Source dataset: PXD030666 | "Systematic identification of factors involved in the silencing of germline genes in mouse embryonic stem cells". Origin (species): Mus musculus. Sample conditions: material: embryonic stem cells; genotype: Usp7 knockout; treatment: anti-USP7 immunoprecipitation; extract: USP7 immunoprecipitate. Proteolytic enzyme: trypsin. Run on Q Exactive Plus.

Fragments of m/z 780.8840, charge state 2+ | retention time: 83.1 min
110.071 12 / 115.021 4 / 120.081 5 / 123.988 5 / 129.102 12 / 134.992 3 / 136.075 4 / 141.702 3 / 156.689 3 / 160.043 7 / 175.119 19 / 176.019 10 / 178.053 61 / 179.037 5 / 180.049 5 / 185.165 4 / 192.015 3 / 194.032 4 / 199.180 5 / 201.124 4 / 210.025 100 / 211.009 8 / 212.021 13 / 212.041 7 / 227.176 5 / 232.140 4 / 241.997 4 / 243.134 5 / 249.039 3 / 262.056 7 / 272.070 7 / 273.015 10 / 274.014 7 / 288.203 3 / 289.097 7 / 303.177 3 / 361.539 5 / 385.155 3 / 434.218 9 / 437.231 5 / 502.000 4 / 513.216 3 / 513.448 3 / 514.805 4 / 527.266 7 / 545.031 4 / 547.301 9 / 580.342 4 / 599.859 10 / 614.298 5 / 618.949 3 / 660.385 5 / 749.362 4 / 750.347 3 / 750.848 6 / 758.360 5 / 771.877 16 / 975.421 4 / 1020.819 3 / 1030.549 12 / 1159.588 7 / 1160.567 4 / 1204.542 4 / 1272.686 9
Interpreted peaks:
| m/z | ion |
|---|---|
| 175.12 | y1+ |
| 303.18 | y2+ |
| 434.22 | y3+ |
| 547.30 | y4+ |
| 660.39 | y5+ |
| 1030.55 | y8+ |
| 1159.59 | y9+ |
| 289.10 | b2+ |
| 272.07 | b2-NH3+ |
| 385.16 | b3-NH3+ |
| 513.22 | b4-H2O+ |
| 771.88 | p-H2O++ |
Call: QC[+57.0215]LENQQLIMQR (0.99)
PTMs: carbamidomethylation on C2
Calculated monoisotopic mass: 1559.7548 Da
Mass error: -0.9 ppm
Matched intensity: 19%
Residues the ladder does not order: Q1-C2, N5-Q7